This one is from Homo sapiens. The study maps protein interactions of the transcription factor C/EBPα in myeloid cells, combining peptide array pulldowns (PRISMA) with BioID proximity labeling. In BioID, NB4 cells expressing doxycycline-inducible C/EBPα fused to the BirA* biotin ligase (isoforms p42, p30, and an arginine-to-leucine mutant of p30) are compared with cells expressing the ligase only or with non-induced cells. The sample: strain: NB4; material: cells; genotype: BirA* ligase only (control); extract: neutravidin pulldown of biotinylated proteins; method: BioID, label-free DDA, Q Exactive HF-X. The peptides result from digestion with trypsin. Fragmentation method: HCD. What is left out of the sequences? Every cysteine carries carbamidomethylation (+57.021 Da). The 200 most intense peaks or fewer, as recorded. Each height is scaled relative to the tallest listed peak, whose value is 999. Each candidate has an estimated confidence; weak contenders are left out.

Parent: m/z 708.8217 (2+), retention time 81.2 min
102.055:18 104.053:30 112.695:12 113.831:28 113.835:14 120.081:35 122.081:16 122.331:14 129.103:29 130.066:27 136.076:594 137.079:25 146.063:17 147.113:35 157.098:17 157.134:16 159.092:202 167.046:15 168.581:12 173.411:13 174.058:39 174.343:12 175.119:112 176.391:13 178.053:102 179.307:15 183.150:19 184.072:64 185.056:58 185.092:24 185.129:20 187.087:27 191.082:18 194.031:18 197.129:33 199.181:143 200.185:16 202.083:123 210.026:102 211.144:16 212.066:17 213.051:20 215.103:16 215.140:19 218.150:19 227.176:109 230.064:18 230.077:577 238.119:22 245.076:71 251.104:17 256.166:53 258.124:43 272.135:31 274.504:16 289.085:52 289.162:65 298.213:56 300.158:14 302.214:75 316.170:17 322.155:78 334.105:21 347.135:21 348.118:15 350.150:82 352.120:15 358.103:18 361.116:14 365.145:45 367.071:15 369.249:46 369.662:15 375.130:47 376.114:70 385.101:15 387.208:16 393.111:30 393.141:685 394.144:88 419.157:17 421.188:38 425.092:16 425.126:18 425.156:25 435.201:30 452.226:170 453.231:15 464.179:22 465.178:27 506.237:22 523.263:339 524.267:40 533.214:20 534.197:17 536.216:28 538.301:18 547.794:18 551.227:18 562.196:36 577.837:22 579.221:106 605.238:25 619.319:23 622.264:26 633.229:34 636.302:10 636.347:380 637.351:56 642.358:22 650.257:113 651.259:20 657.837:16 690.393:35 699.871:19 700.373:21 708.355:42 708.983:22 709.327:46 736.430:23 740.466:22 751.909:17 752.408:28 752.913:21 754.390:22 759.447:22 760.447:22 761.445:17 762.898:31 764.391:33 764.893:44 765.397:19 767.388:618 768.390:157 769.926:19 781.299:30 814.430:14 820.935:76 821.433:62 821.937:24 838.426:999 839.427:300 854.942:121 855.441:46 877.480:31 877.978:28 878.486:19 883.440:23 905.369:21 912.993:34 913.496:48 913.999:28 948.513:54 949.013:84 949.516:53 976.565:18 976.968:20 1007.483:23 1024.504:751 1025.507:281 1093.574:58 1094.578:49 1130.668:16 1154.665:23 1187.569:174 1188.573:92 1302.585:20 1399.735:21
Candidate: NDYWAMLAYNR (high)
Modifications: none
Formula: C64H89N17O18S
Calculated mass: 1415.6292 Da
Precursor mass error: -0.3 ppm
Intensity explained: 69%
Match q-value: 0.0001
Precursor neutral mass: 1415.629 Da
What each peak is:
Imm-M: 104.053
Imm-Y: 136.076
Imm-Y M+1: 137.079
internal LA-CO: 157.134
Imm-W: 159.092
y1: 175.119
internal LA: 185.129
a2: 202.083
b2-H2O: 212.066
b2-NH3: 213.051
b2: 230.077
internal WA: 258.124
y2-NH3: 272.135
y2: 289.162
internal AML: 316.170
internal YW-CO: 322.155
internal YW: 350.150
a3: 365.145
b3-H2O: 375.130
b3-NH3: 376.114
internal AMLA: 387.208
b3: 393.141
b3 M+1: 394.144
internal YWA: 421.188
y3-NH3: 435.201
y3: 452.226
y3 M+1: 453.231
internal DYW: 465.178
y4-NH3: 506.237
y4: 523.263
y4 M+1: 524.267
internal DYWA: 536.216
a4: 551.227
b4-NH3: 562.196
b4: 579.221
y5-NH3: 619.319
a5: 622.264
b5-NH3: 633.229
y5: 636.347
y5 M+1: 637.351
b5: 650.257
b5 M+1: 651.259
y6: 767.388
y6 M+1: 768.390
b6: 781.299
y7: 838.426
y7 M+1: 839.427
y8-NH3: 1007.483
y8: 1024.504
y8 M+1: 1025.507
y9: 1187.569
y9 M+1: 1188.573
y10: 1302.585